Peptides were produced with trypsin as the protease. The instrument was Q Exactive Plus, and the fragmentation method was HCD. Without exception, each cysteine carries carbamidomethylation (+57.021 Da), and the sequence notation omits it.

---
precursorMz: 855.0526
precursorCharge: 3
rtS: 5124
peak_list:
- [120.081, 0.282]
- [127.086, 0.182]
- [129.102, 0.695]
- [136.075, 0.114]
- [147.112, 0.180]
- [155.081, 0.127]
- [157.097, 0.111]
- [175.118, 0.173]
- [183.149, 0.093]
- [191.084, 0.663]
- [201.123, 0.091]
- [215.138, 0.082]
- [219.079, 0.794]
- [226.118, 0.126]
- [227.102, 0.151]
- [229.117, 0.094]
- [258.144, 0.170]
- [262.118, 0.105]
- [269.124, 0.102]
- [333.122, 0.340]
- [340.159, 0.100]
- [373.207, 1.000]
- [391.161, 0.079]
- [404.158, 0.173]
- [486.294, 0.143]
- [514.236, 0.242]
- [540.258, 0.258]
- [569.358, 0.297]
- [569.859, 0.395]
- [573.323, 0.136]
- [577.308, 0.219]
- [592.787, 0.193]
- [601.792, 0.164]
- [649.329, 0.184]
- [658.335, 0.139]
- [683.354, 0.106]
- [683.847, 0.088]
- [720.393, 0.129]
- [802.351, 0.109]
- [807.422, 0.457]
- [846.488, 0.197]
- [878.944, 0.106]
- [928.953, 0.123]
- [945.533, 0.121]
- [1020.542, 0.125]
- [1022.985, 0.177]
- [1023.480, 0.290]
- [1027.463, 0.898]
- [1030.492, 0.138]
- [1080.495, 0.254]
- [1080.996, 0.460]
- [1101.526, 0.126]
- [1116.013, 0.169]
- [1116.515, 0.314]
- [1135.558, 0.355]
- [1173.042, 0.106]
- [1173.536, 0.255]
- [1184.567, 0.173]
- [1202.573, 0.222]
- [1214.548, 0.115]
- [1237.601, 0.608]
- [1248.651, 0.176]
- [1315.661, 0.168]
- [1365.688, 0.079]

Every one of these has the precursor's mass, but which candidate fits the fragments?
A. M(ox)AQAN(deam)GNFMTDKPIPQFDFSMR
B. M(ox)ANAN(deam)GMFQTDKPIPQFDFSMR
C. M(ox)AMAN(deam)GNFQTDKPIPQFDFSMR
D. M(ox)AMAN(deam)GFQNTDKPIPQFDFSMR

It is B, M(ox)ANAN(deam)GMFQTDKPIPQFDFSMR. Tally of matched b and y ions: 10 for A, 16 for B, 11 for C and 10 for D.

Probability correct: 0.95
Assigned peaks: 175.118: y1 | 540.258: y4 | 802.351: y6 | 1027.463: y8 | 514.236: y8^2 | 1237.601: y10 | 1365.688: y11 | 683.354: y11^2 | 928.953: y15^2 | 1022.985: y17^2 | 1080.495: y18^2 | 1116.013: y19^2 | 1173.042: y20^2 | 219.079: b2 | 333.122: b3 | 404.158: b4 | 262.118: y4-NH3^2 | 155.081: b2-CH4SO | 269.124: b3-CH4SO | 340.159: b4-CH4SO | 191.084: a2 | 391.161: int(QFD) | 120.081: F immonium | 1023.480: y17^2 M+1 | 1080.996: y18^2 M+1 | 1116.515: y19^2 M+1 | 1173.536: y20^2 M+1